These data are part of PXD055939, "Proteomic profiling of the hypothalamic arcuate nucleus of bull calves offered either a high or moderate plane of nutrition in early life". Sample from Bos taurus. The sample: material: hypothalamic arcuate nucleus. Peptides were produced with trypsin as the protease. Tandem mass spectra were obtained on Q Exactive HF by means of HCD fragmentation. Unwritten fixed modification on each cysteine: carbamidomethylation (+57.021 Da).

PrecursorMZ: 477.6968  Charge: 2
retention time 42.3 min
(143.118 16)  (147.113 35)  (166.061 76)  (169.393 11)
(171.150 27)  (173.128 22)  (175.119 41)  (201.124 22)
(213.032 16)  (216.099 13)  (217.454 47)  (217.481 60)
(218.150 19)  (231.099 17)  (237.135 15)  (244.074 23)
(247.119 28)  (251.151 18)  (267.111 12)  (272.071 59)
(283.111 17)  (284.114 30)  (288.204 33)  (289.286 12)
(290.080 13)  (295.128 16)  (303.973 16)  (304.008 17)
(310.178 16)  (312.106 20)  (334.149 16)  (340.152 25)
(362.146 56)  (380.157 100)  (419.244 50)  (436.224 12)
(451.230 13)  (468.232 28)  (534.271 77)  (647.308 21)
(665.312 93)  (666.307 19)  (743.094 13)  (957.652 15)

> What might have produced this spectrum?
ECMDMLR
Conf.: 99%

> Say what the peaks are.
175.119 y1 | 288.204 y2 | 419.244 y3 | 534.271 y4 | 665.312 y5 | 290.080 b2 | 272.071 b2-H2O

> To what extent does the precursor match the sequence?
Computed m/z 477.6957, giving +2.3 ppm error.

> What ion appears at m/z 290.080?
That's b2 at m/z 290.080, in other words the first 2 residues (EC), charge 1+.

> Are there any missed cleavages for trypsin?
Zero missed sites.